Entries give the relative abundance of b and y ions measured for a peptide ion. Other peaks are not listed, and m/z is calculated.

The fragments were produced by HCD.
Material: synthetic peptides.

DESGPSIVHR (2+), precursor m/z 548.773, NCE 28
1) 175.119  22 (y1)
2) 245.077  72 (b2)
3) 312.178  29 (y2)
4) 332.109  13 (b3)
5) 354.711  57 (y6^2)
6) 383.222  49 (y7^2)
7) 389.130  6 (b4)
8) 411.246  42 (y3)
9) 426.738  100 (y8^2)
10) 491.259  13 (y9^2)
11) 524.330  11 (y4)
12) 573.215  1 (b6)
13) 611.362  11 (y5)
14) 686.299  2 (b7)
15) 708.415  37 (y6)
16) 765.437  28 (y7)
17) 785.368  1 (b8)
18) 852.469  40 (y8)
19) 922.427  3 (b9)

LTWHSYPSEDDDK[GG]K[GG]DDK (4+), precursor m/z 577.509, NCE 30
1) 147.113  17 (y1)
2) 189.087  3 (y3^2)
3) 215.139  19 (b2)
4) 262.140  46 (y2)
5) 377.167  15 (y3)
6) 431.225  11 (y5^2)
7) 488.738  9 (y6^2)
8) 507.222  21 (y11^3)
9) 538.277  4 (b4)
10) 546.252  16 (y7^2)
11) 603.765  16 (y8^2)
12) 619.305  25 (y4)
13) 625.309  11 (b5)
14) 636.273  21 (y14^3)
15) 668.287  10 (y9^2)
16) 698.300  15 (y15^3)
17) 711.803  30 (y10^2)
18) 731.982  36 (y16^3)
19) 760.329  100 (y11^2)
20) 788.373  18 (b6)
21) 841.861  11 (y12^2)
22) 861.442  10 (y5)
23) 885.377  13 (y13^2)
24) 953.906  16 (y14^2)
25) 976.469  7 (y6)
26) 1091.496  5 (y7)
27) 1206.523  8 (y8)
28) 1422.598  4 (y10)
29) 1519.651  3 (y11)

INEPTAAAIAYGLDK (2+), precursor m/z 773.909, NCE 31
1) 147.113  11 (y1)
2) 228.134  97 (b2)
3) 262.140  12 (y2)
4) 357.177  47 (b3)
5) 375.224  4 (y3)
6) 432.245  26 (y4)
7) 547.298  3 (y11^2)
8) 595.309  29 (y5)
9) 595.824  53 (y12^2)
10) 626.314  4 (b6)
11) 660.346  3 (y13^2)
12) 666.346  47 (y6)
13) 697.352  4 (b7)
14) 768.389  4 (b8)
15) 779.430  30 (y7)
16) 850.467  44 (y8)
17) 881.473  1 (b9)
18) 921.504  39 (y9)
19) 992.541  26 (y10)
20) 1093.589  20 (y11)
21) 1190.642  100 (y12)
22) 1319.684  15 (y13)
23) 1433.727  3 (y14)

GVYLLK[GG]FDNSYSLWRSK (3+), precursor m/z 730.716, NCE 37
1) 147.113  16 (y1)
2) 157.097  22 (b2)
3) 234.145  7 (y2)
4) 320.160  75 (b3)
5) 388.724  4 (y6^2)
6) 390.246  28 (y3)
7) 433.245  13 (b4)
8) 513.772  3 (y8^2)
9) 570.793  5 (y9^2)
10) 576.325  62 (y4)
11) 628.307  3 (y10^2)
12) 689.409  38 (y5)
13) 701.841  14 (y11^2)
14) 776.441  100 (y6)
15) 788.466  3 (b6)
16) 822.910  26 (y12^2)
17) 879.452  20 (y13^2)
18) 935.994  7 (y14^2)
19) 939.505  40 (y7)
20) 1017.526  4 (y15^2)
21) 1026.537  32 (y8)
22) 1140.580  45 (y9)
23) 1255.607  39 (y10)
24) 1402.675  67 (y11)
25) 1644.813  7 (y12)

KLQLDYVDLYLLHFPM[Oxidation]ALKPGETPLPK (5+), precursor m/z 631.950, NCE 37
1) 147.113  14 (y1)
2) 242.186  8 (b2)
3) 244.166  100 (y2)
4) 357.250  3 (y3)
5) 370.245  12 (b3)
6) 419.737  15 (y8^2)
7) 454.302  22 (y4)
8) 465.595  1 (y13^3)
9) 483.329  12 (b4)
10) 483.785  5 (y9^2)
11) 488.261  3 (b8^2)
12) 555.350  9 (y5)
13) 560.304  6 (y15^3)
14) 597.999  5 (y16^3)
15) 598.356  53 (b5)
16) 635.694  4 (y17^3)
17) 684.393  3 (y6)
18) 690.048  3 (y18^3)
19) 697.889  17 (y13^2)
20) 739.419  6 (b12^2)
21) 741.414  9 (y7)
22) 761.419  65 (b6)
23) 771.423  10 (y14^2)
24) 807.948  4 (b13^2)
25) 838.467  76 (y8)
26) 839.953  6 (y15^2)
27) 860.488  6 (b7)
28) 896.495  4 (y16^2)
29) 966.562  10 (y9)
30) 975.515  32 (b8)
31) 1079.646  3 (y10)
32) 1088.599  9 (b9)
33) 1150.683  1 (y11)
34) 1394.771  6 (y13)

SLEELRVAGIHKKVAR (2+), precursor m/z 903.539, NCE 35
1) 175.119  69 (y1)
2) 201.123  21 (b2)
3) 246.156  15 (y2)
4) 330.166  13 (b3)
5) 345.224  10 (y3)
6) 459.209  19 (b4)
7) 473.319  12 (y4)
8) 490.312  6 (y9^2)
9) 601.414  11 (y5)
10) 603.336  5 (b11^2)
11) 617.896  8 (y11^2)
12) 667.383  39 (b12^2)
13) 674.438  100 (y12^2)
14) 728.394  17 (b6)
15) 731.430  33 (b13^2)
16) 738.473  22 (y6)
17) 738.960  51 (y13^2)
18) 780.965  26 (b14^2)
19) 803.481  8 (y14^2)
20) 816.483  22 (b15^2)
21) 851.557  7 (y7)
22) 908.579  30 (y8)
23) 955.521  8 (b9)
24) 979.616  44 (y9)
25) 1068.605  28 (b10)
26) 1078.684  47 (y10)
27) 1205.664  16 (b11)
28) 1333.759  13 (b12)
29) 1631.959  6 (b15)

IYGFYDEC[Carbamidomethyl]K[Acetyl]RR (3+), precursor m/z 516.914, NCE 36
1) 175.119  10 (y1)
2) 277.155  4 (b2)
3) 331.182  8 (y4^2)
4) 395.703  36 (y5^2)
5) 453.217  4 (y6^2)
6) 534.748  10 (y7^2)
7) 608.282  10 (y8^2)
8) 636.793  100 (y9^2)
9) 718.325  67 (y10^2)

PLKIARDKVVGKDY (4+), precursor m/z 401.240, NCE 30
1) 182.081  31 (y1)
2) 211.144  31 (b2)
3) 265.501  2 (b7^3)
4) 291.150  12 (y5^2)
5) 297.108  19 (y2)
6) 308.199  11 (b8^3)
7) 339.239  7 (b3)
8) 340.234  2 (b6^2)
9) 341.222  26 (b9^3)
10) 374.245  8 (b10^3)
11) 397.748  19 (b7^2)
12) 421.907  3 (y11^3)
13) 425.203  17 (y3)
14) 435.950  23 (b12^3)
15) 452.323  4 (b4)
16) 461.795  40 (b8^2)
17) 464.605  39 (y12^3)
18) 474.293  11 (b13^3)
19) 482.225  100 (y4)
20) 502.300  28 (y13^3)
21) 511.329  25 (b9^2)
22) 560.864  3 (b10^2)
23) 575.814  22 (y10^2)
24) 581.293  50 (y5)
25) 589.374  2 (b11^2)
26) 632.356  62 (y11^2)
27) 653.422  6 (b12^2)
28) 680.361  5 (y6)
29) 696.404  14 (y12^2)
30) 794.488  4 (b7)
31) 922.583  3 (b8)

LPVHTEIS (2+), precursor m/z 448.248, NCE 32
1) 106.050  58 (y1)
2) 110.071  28 (Imm-H)
3) 211.144  8 (b2)
4) 219.134  18 (y2)
5) 274.663  3 (b5^2)
6) 310.213  2 (b3)
7) 339.184  27 (b6^2)
8) 391.706  3 (y7^2)
9) 447.271  15 (b4)
10) 449.224  5 (y4)
11) 548.319  12 (b5)
12) 586.283  12 (y5)
13) 677.362  100 (b6)
14) 685.352  5 (y6)
15) 782.404  24 (y7)
16) 790.446  6 (b7)

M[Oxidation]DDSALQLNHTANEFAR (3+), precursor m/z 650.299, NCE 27
1) 263.070  30 (b2)
2) 378.097  17 (b3)
3) 465.129  4 (b4)
4) 473.230  9 (y8^2)
5) 530.252  13 (y9^2)
6) 536.166  4 (b5)
7) 586.794  30 (y10^2)
8) 636.310  9 (y5)
9) 650.823  100 (y11^2)
10) 707.347  70 (y6)
11) 742.884  43 (y13^2)
12) 786.400  65 (y14^2)
13) 808.395  26 (y7)
14) 843.913  83 (y15^2)
15) 901.427  43 (y16^2)
16) 945.454  9 (y8)
17) 1059.497  9 (y9)

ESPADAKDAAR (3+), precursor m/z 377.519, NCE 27
1) 175.119  9 (y1)
2) 217.082  5 (b2)
3) 246.156  6 (y2)
4) 280.661  10 (y5^2)
5) 316.180  52 (y6^2)
6) 317.193  23 (y3)
7) 373.693  31 (y7^2)
8) 409.212  59 (y8^2)
9) 432.220  50 (y4)
10) 457.738  100 (y9^2)
11) 501.254  8 (y10^2)
12) 560.315  11 (y5)
13) 631.352  11 (y6)
14) 746.379  19 (y7)
15) 817.416  10 (y8)

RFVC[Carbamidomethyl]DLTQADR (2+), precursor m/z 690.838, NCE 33
1) 175.119  100 (y1)
2) 446.721  11 (b7^2)
3) 590.289  6 (y5)
4) 678.303  83 (b5)
5) 703.373  78 (y6)
6) 791.387  17 (b6)
7) 818.400  11 (y7)
8) 892.435  17 (b7)
9) 978.431  17 (y8)
10) 1020.493  11 (b8)
11) 1077.499  17 (y9)
12) 1091.530  11 (b9)
13) 1206.557  56 (b10)
14) 1224.568  33 (y10)

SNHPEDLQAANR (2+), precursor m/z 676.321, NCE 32
1) 175.119  4 (y1)
2) 289.162  1 (y2)
3) 339.141  32 (b3)
4) 360.199  2 (y3)
5) 431.236  3 (y4)
6) 507.254  10 (y9^2)
7) 559.295  4 (y5)
8) 575.784  19 (y10^2)
9) 632.805  1 (y11^2)
10) 672.379  13 (y6)
11) 680.263  2 (b6)
12) 787.406  6 (y7)
13) 793.348  1 (b7)
14) 916.448  7 (y8)
15) 1013.501  100 (y9)
16) 1150.560  2 (y10)

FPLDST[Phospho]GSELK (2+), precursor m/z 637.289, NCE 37
1) 147.113  100 (y1)
2) 245.128  32 (b2)
3) 260.197  28 (y2)
4) 473.239  12 (b4)
5) 533.293  31 (y5)
6) 563.755  14 (y10^2)
7) 916.366  22 (y8)
8) 1029.450  17 (y9)